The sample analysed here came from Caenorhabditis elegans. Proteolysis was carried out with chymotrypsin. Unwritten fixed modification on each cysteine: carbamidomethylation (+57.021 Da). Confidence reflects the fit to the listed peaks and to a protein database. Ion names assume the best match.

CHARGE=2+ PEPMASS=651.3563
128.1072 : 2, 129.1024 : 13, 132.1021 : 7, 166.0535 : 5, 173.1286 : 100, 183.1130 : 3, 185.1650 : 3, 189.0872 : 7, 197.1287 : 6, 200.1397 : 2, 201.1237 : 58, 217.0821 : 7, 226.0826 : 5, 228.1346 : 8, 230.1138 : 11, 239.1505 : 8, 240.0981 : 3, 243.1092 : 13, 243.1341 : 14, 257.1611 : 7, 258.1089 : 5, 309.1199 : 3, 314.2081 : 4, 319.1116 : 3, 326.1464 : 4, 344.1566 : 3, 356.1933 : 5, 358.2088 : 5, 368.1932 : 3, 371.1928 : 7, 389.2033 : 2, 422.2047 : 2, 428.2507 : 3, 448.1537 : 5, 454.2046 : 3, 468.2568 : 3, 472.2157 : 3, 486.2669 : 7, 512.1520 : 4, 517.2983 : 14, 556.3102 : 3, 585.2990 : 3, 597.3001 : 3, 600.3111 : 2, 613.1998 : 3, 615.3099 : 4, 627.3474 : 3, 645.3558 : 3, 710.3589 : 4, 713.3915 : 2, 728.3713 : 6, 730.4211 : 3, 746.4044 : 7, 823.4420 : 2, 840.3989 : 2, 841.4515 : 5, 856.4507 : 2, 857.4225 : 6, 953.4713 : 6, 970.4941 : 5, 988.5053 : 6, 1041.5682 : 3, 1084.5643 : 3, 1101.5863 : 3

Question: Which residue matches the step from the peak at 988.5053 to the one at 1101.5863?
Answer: gap=113.0810; residue=leucine or isoleucine (L/I); residue mass=113.0841

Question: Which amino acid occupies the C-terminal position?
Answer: L/I = leucine or isoleucine.

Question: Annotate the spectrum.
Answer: y1 (132.1021), y3 (389.2033), y4 (517.2983), y5 (645.3558), y6 (746.4044), y8 (988.5053), y9 (1101.5863), b2 (201.1237), b3 (314.2081), b4 (428.2507), b5 (556.3102), b9 (1041.5682), y2-H2O (243.1341), y3-H2O (371.1928), y5-H2O (627.3474), y7-H2O (856.4507), y8-H2O (970.4941), y9-NH3 (1084.5643), b2-H2O (183.1130), a2 (173.1286), int. IN-CO (200.1397), int. IN (228.1346), int. QT (230.1138), int. QE-H2O (240.0981), int. NQ (243.1092), int. QK (257.1611), int. QE (258.1089), int. NQT-H2O (326.1464), int. NQT (344.1566), int. INQ (356.1933), int. TQK (358.2088), int. NQTQ (472.2157), int. QTQK (486.2669)

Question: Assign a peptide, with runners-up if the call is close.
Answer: TVINQTQKQEL (prob. 0.99)

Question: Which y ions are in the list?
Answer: y1, y3, y4, y5, y6, y8 and y9.